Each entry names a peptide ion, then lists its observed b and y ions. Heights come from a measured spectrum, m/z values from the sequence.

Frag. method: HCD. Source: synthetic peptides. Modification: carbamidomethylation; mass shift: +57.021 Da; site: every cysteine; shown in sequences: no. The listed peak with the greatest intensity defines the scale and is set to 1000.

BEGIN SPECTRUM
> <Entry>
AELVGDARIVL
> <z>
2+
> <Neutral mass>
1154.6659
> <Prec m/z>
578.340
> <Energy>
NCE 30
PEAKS
1024.579 / 30 [b10];
955.594 / 200 [y9];
925.510 / 90 [b9];
842.509 / 500 [y8];
812.426 / 40 [b8];
743.441 / 1000 [y7];
686.420 / 90 [y6];
571.393 / 320 [y5];
500.355 / 20 [y4];
478.300 / 30 [y9++];
463.259 / 20 [b9++];
421.758 / 20 [y8++];
413.239 / 60 [b4];
406.717 / 40 [b8++];
314.171 / 570 [b3];
231.170 / 40 [y2];
201.087 / 620 [b2];
132.102 / 40 [y1]
END SPECTRUM

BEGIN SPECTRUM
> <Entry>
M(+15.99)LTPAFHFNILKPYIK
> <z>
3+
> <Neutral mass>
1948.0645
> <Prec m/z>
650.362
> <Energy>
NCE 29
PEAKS
1490.852 / 10 [y12];
1272.746 / 30 [y10];
1135.687 / 70 [y9];
988.619 / 80 [y8];
901.522 / 60 [y15++];
874.576 / 20 [y7];
844.980 / 510 [y14++];
794.456 / 1000 [y13++];
761.492 / 90 [y6];
745.930 / 70 [y12++];
710.411 / 90 [y11++];
677.333 / 10 [b6];
648.408 / 80 [y5];
636.877 / 80 [y10++];
568.347 / 40 [y9++];
538.255 / 10 [b9++];
520.313 / 260 [y4];
407.699 / 10 [b7++];
362.174 / 240 [b3];
261.127 / 580 [b2];
260.197 / 60 [y2];
147.113 / 70 [y1]
END SPECTRUM

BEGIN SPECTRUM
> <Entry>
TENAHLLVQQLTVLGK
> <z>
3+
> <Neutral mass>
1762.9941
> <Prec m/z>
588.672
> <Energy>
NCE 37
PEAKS
1211.772 / 30 [y11];
1134.590 / 50 [b10];
1098.688 / 40 [y10];
1006.532 / 140 [b9];
985.604 / 40 [y9];
886.536 / 110 [y8];
878.473 / 430 [b8];
779.405 / 820 [b7];
758.477 / 230 [y7];
674.919 / 20 [y12++];
666.321 / 900 [b6];
630.419 / 460 [y6];
624.341 / 20 [b11++];
567.799 / 30 [b10++];
553.237 / 630 [b5];
517.334 / 640 [y5];
503.769 / 40 [b9++];
439.740 / 30 [b8++];
416.287 / 330 [y4];
416.178 / 70 [b4];
390.206 / 40 [b7++];
345.140 / 70 [b3];
333.664 / 180 [b6++];
317.218 / 1000 [y3];
277.122 / 80 [b5++];
231.098 / 310 [b2];
204.134 / 960 [y2];
147.113 / 220 [y1]
END SPECTRUM

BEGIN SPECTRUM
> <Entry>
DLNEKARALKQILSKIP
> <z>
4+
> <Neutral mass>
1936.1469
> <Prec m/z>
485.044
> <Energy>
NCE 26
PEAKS
855.007 / 130 [b15++];
798.508 / 50 [y7];
798.004 / 150 [y14++];
790.960 / 60 [b14++];
747.444 / 70 [b13++];
690.902 / 60 [b12++];
670.450 / 20 [y6];
634.359 / 90 [b11++];
608.047 / 1000 [y16+++];
570.353 / 890 [y15+++];
557.366 / 80 [y5];
532.338 / 220 [y14+++];
506.283 / 40 [b9++];
498.631 / 40 [b13+++];
472.204 / 10 [b4];
460.937 / 130 [b12+++];
444.282 / 100 [y4];
423.242 / 40 [b11+++];
399.758 / 10 [y7++];
279.186 / 20 [y5++];
229.155 / 50 [y2];
229.118 / 90 [b2];
116.071 / 820 [y1]
END SPECTRUM

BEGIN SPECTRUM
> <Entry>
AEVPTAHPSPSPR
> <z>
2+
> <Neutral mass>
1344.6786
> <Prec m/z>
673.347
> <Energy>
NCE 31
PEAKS
1145.606 / 20 [y11];
1046.538 / 500 [y10];
949.485 / 60 [y9];
890.437 / 10 [b9];
848.437 / 50 [y8];
777.400 / 180 [y7];
706.352 / 120 [b7];
640.341 / 610 [y6];
637.828 / 10 [y12++];
573.307 / 280 [y11++];
569.293 / 40 [b6];
543.289 / 30 [y5];
523.773 / 1000 [y10++];
475.246 / 30 [y9++];
456.257 / 40 [y4];
424.722 / 30 [y8++];
389.204 / 50 [y7++];
300.155 / 70 [b3];
201.087 / 330 [b2];
175.119 / 10 [y1]
END SPECTRUM

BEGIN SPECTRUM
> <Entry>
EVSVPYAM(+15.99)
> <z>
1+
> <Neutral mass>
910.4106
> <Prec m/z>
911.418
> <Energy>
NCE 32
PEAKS
596.275 / 30 [y5];
497.206 / 1000 [y4];
400.154 / 120 [y3];
316.150 / 60 [b3];
237.090 / 430 [y2];
229.118 / 40 [b2];
166.053 / 90 [y1]
END SPECTRUM

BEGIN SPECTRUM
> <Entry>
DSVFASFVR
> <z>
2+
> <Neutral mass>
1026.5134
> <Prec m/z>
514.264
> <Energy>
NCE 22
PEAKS
825.462 / 100 [y7];
726.393 / 1000 [y6];
579.325 / 500 [y5];
520.240 / 40 [b5];
508.288 / 260 [y4];
449.203 / 70 [b4];
421.256 / 50 [y3];
413.235 / 160 [y7++];
363.700 / 60 [y6++];
302.135 / 230 [b3];
274.187 / 20 [y2];
203.066 / 120 [b2];
175.119 / 20 [y1]
END SPECTRUM

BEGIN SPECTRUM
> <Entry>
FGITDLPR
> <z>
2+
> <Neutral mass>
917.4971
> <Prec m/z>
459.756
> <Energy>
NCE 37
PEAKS
771.436 / 430 [y7];
714.414 / 150 [y6];
601.330 / 780 [y5];
500.283 / 260 [y4];
385.256 / 1000 [y3];
318.181 / 20 [b3];
272.172 / 290 [y2];
205.097 / 250 [b2];
175.119 / 230 [y1]
END SPECTRUM

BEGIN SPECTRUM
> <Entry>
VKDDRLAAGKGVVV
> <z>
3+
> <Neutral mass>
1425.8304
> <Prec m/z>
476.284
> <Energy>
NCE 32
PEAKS
1111.622 / 30 [b11];
1084.647 / 10 [y11];
1054.600 / 30 [b10];
926.505 / 40 [b9];
869.484 / 40 [b8];
798.447 / 30 [b7];
664.388 / 590 [y13++];
655.383 / 130 [b13++];
629.398 / 50 [y7];
614.326 / 20 [b5];
605.849 / 720 [b12++];
600.341 / 1000 [y12++];
558.361 / 40 [y6];
556.315 / 850 [b11++];
542.827 / 410 [y11++];
527.804 / 1000 [b10++];
501.340 / 10 [y5];
485.314 / 80 [y10++];
463.756 / 70 [b9++];
458.225 / 20 [b4];
435.246 / 50 [b8++];
399.727 / 40 [b7++];
364.208 / 20 [b6++];
343.198 / 70 [b3];
307.666 / 30 [b5++];
228.171 / 120 [b2];
217.155 / 430 [y2];
118.086 / 190 [y1]
END SPECTRUM

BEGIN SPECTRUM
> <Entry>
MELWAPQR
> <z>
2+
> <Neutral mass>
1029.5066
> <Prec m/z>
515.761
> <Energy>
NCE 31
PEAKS
899.473 / 210 [y7];
770.431 / 750 [y6];
657.347 / 990 [y5];
631.291 / 30 [b5];
560.254 / 40 [b4];
471.267 / 770 [y4];
400.230 / 500 [y3];
385.719 / 20 [y6++];
374.174 / 230 [b3];
329.177 / 20 [y5++];
303.178 / 10 [y2];
261.090 / 1000 [b2];
175.119 / 100 [y1]
END SPECTRUM